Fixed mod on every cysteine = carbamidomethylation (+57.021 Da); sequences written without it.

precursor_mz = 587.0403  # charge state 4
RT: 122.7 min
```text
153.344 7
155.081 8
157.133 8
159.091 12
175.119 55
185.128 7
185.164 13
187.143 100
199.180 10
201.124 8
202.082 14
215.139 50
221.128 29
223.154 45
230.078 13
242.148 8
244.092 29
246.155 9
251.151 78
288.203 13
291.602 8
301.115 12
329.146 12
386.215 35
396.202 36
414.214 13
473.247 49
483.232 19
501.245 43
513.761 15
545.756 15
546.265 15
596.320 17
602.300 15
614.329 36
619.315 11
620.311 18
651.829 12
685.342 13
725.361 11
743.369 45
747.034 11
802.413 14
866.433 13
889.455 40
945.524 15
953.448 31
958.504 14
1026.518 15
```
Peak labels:
175.119,y1 +R
386.215,y3 +PN
473.247,y4 +S
620.311,y5 +F
953.448,y8 +SM(+15.99)V
545.756,y9++ +H
602.300,y10++ +I
651.829,y11++ +V
251.151,b2 +HL
414.214,b3 +Y
501.245,b4 +S
614.329,b5 +L
743.369,b6 +E
889.455,y8-CH4SO
1026.518,y9-CH4SO
513.761,y9-CH4SO++
396.202,b3-H2O
483.232,b4-H2O
596.320,b5-H2O
725.361,b6-H2O
619.315,b11-H2O++
223.154,a2
201.124,int SL
202.082,int ND-CO
230.078,int ND
301.115,int AND
329.146,int NDV
Possible identities:
1. HLYSLEANDVIHSM(+15.99)VFSPNR (prob. 99%)
Mods: oxidation on M14; Chemical formula: C103H157N29O32S; Matched intensity: 64%; Backbone bonds with an ion: 13 of 19; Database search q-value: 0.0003; Precursor neutral mass: 2344.132 Da; Stretches of unproven order: H1-L2, A7-D9, S13-V15, P18-N19

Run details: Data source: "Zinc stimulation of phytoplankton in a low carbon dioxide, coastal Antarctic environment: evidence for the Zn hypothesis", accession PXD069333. The enzyme used for digestion was trypsin. MS used: Orbitrap Fusion.